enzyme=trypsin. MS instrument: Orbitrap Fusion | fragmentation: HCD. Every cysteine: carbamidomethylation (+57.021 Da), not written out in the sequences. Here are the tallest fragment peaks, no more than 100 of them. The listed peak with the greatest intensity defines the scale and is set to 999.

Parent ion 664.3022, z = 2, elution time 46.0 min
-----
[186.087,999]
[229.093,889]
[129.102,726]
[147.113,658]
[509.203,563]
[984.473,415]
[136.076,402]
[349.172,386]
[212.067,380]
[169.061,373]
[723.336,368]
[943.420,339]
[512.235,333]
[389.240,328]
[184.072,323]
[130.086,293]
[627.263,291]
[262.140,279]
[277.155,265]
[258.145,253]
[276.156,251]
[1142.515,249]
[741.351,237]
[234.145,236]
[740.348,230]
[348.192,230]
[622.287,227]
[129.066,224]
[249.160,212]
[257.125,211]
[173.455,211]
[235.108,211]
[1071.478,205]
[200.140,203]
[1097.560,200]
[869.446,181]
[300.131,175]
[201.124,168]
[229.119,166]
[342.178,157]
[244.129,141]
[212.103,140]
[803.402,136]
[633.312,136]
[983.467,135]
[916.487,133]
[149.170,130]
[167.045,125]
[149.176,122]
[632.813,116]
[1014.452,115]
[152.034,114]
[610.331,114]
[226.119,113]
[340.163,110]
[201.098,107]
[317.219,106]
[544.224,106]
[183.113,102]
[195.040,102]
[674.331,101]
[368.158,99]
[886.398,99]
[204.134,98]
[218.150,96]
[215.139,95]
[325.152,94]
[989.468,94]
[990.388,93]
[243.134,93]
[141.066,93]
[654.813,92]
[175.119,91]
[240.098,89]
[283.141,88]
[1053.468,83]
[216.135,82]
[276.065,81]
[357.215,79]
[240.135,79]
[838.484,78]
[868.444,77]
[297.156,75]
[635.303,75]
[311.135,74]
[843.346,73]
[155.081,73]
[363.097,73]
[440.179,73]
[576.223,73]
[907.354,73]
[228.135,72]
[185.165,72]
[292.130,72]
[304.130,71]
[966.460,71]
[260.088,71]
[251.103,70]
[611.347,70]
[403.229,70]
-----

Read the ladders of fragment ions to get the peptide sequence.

A neutral mass of 1326.590 Da follows from the precursor at m/z 664.3022 with charge 2+.

From a start of water plus a proton (19.018), the y ions read from the C-terminal end:
y1 147.113: +128.095 = K
y2 234.145: +87.032 = S
y3 349.172: +115.027 = D
y4 509.203: +160.031 = C(+57.02)
y5 622.287: +113.084 = L/I
y6 723.336: +101.049 = T
y7 886.398: +163.062 = Y
y8 943.420: +57.022 = G
y9 1014.452: +71.032 = A
y10 1071.478: +57.026 = G
y11 1142.515: +71.037 = A
Last y ion to MH+: 185.08 = a gap, perhaps A + N, or G + Q

Start at 1.007 (a proton) and follow the b series from the N-terminus:
b2 186.087: +185.080 = a gap, perhaps A + N, or G + Q
b3 257.125: +71.038 = A

Partial sequence: <gap 185.080>AGAGYTLCDSK. L = Leu or Ile.

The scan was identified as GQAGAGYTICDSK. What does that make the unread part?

Gap 185.080 -> GQ (185.080)
Total: 1326.587 Da calculated, 1326.590 Da from the precursor.

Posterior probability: 0.99
What each peak is:
m/z 147.113: y1
m/z 234.145: y2
m/z 349.172: y3
m/z 509.203: y4
m/z 622.287: y5
m/z 723.336: y6
m/z 886.398: y7
m/z 943.420: y8
m/z 1014.452: y9
m/z 1071.478: y10
m/z 1142.515: y11
m/z 186.087: b2
m/z 257.125: b3
m/z 129.102: y1-H2O
m/z 130.086: y1-NH3
m/z 216.135: y2-H2O
m/z 1053.468: y10-H2O
m/z 169.061: b2-NH3
m/z 240.098: b3-NH3
m/z 368.158: b5-NH3
m/z 292.130: internal AGY
m/z 363.097: internal CDS
m/z 136.076: imm Y
Probably co-isolated: NNIDKIDYSDK, charge 2, m/z 662.82; its peaks: b2 229.093, y2 262.140, b3 342.178, y4 512.235, y5 627.263, y6 740.348, y7 868.444, y8 983.467